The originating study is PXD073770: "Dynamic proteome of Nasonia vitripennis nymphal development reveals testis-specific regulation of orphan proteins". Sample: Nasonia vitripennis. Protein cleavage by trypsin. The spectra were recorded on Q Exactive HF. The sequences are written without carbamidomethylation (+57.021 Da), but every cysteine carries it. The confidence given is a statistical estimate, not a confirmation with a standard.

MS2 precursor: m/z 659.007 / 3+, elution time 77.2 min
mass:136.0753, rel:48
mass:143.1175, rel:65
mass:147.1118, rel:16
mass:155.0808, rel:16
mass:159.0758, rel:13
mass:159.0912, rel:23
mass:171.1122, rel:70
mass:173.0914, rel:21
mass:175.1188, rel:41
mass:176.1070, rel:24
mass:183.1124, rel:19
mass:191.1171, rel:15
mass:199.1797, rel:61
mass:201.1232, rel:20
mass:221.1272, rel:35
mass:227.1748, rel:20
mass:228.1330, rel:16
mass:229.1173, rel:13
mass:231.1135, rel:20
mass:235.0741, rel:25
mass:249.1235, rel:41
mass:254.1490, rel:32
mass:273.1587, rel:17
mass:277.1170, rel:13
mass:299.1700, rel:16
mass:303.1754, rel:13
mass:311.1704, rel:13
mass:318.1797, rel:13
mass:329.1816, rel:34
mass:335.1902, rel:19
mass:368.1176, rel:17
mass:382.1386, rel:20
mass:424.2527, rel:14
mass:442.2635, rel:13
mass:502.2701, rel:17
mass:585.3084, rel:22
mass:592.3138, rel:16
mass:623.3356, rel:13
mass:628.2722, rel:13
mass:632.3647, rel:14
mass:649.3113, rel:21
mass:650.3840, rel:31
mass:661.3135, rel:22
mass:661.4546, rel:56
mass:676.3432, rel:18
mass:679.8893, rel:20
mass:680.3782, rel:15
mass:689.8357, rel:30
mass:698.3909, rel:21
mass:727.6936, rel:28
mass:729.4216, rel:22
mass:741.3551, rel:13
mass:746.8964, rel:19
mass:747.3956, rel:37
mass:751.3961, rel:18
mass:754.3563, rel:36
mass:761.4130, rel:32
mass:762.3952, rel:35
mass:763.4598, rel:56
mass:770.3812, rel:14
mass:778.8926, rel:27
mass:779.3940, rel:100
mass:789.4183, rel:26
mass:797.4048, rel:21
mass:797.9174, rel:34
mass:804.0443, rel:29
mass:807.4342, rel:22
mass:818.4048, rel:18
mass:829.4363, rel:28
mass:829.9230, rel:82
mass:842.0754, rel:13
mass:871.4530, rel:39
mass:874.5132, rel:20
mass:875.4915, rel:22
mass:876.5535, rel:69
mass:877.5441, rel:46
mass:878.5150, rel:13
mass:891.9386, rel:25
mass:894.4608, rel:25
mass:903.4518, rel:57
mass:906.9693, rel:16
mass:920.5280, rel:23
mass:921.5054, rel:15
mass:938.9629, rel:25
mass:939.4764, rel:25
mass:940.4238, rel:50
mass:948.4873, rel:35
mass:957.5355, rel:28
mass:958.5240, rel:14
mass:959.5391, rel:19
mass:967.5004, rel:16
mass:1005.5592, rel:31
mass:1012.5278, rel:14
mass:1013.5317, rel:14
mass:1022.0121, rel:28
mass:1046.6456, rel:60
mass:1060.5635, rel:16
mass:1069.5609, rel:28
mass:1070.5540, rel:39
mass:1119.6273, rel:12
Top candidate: VAFTGSTEIGHLIM(ox)QAAGR
Estimated confidence: 99%
Alternatives: nothing close
Modified residues: oxidation on M14 | Elemental formula: C85H139N25O27S | Calculated monoisotopic mass: 1973.9993 Da | Bond coverage: 11 of 18 | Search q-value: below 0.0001 | Source protein: Aldehyde dehydrogenase domain-containing protein (A0A7M7QWC3) | Observed mass: 1973.999 Da
Peak identities: 143.1175 a2, 171.1122 b2, 175.1188 y1, 303.1754 y3, 318.1797 b3, 502.2701 y5, 585.3084 y6-64, 649.3113 y6, 698.3909 y7-64, 746.8964 y15-64^2+, 762.3952 y7, 770.3812 y15-17^2+, 778.8926 y15^2+, 829.4363 y16^2+, 875.4915 y8, 891.9386 b18-18^2+, 1005.5592 y10-64, 1012.5278 y9, 1013.5317 y9 iso1, 1069.5609 y10